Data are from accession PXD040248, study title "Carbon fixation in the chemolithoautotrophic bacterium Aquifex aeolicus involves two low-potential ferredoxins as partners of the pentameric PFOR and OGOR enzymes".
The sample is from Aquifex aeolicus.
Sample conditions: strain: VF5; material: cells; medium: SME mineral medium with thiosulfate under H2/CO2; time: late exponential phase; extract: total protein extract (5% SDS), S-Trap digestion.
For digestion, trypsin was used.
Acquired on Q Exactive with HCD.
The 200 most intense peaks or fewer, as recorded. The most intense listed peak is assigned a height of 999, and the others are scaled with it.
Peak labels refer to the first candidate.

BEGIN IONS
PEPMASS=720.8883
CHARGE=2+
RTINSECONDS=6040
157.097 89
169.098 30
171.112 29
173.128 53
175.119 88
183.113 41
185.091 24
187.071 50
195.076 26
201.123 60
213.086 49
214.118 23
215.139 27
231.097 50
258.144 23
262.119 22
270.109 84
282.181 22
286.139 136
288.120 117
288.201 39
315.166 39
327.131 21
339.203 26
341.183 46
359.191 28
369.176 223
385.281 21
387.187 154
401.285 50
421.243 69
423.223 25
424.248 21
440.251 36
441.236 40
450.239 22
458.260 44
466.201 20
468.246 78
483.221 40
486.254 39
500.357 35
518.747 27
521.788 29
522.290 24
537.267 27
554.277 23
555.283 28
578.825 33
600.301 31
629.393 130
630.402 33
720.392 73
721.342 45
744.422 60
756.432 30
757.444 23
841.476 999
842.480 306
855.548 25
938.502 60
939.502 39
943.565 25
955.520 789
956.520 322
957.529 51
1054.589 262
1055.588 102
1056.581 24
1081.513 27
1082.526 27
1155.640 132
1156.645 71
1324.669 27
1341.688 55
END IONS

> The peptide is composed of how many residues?
Peptide length = 13 residues.

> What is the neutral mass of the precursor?
From (m/z − 1.00728) × 2 we get 1439.762 Da.

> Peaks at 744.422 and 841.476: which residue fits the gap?
Delta = 97.054; match: proline (P) (residue mass 97.053).

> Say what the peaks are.
y7 at 841.48 | y8 at 955.52 | y8 13C at 956.52 | y7 13C at 842.48 | y9 at 1054.59 | b4-H2O at 369.18 | b4 at 387.19 | b3 at 286.14 | y10 at 1155.64 | y5 at 629.39 | int GET at 288.12 | y9 13C at 1055.59 | b2 at 157.10 | y1 at 175.12 | int GET-H2O at 270.11 | b5-H2O at 468.25 | y10 13C at 1156.65 | y7 2+ at 421.24 | y6 at 744.42 | y8-NH3 at 938.50 | int TV at 201.12 | y12 at 1341.69 | int TV-CO at 173.13 | y8 13C2 at 957.53 | y3 at 401.29 | int ET at 231.10 | int GE at 187.07 | int PD at 213.09 | a5 at 458.26 | int TV-H2O at 183.11 | int TVN at 315.17 | y8-NH3 13C at 939.50 | y2 at 288.20 | b5 at 486.25 | y4 at 500.36 | y5 13C at 630.40 | b6 at 600.30 | a4 at 359.19 | y12-NH3 at 1324.67 | int PD-CO at 185.09 | int PDEVL at 554.28 | int VN at 214.12 | a3 at 258.14 | int NPD at 327.13

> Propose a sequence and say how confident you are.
{"VGETVNPDEVLIR": "99%"}

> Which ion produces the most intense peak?
m/z 841.476 is assigned as y7, that is, the last 7 residues (PDEVLIR), charge 1+.

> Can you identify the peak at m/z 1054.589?
At m/z 1054.589 the ion is y9, which denotes the last 9 residues (VNPDEVLIR), charge 1+.

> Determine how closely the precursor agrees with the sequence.
Since the calculated m/z is 720.8883, the error works out to 0.0 ppm.